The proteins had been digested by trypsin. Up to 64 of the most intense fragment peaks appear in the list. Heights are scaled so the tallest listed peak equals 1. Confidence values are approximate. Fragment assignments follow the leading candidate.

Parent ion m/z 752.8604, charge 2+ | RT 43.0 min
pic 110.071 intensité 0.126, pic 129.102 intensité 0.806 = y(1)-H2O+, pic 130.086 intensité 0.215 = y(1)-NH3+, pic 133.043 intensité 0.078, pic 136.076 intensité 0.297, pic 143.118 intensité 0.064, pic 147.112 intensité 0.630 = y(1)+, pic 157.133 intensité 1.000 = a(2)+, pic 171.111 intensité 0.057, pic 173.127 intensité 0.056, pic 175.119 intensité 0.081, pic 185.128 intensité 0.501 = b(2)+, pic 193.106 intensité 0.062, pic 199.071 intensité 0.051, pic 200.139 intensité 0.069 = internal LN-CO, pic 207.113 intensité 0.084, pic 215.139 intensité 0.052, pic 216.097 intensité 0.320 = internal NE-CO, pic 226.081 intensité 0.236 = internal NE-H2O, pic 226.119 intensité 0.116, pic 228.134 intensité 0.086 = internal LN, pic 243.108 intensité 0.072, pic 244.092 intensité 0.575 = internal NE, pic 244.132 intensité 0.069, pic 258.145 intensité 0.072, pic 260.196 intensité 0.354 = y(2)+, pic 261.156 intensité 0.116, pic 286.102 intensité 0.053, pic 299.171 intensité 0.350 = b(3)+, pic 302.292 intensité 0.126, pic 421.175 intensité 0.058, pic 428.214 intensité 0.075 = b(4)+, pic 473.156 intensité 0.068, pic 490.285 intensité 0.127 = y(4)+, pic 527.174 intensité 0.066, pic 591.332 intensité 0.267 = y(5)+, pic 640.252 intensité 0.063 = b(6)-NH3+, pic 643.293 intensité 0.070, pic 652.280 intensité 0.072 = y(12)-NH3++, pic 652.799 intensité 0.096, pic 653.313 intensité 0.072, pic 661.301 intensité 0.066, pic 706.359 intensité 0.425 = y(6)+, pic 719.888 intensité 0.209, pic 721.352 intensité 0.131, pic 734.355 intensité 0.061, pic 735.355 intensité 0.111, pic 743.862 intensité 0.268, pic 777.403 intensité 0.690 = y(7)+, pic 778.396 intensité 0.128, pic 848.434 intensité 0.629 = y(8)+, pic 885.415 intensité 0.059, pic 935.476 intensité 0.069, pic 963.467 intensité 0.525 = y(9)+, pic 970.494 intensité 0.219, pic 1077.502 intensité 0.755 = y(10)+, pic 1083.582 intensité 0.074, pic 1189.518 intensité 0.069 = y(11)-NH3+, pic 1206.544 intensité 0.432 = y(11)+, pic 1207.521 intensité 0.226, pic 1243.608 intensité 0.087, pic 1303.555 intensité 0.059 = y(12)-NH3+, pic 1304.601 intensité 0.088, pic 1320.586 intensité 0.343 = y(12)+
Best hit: ALNENDAADTTEIK [0.99]
Modifications: none
Matched intensity: 71%
Residues the ladder does not order: A1-L2, T11-E12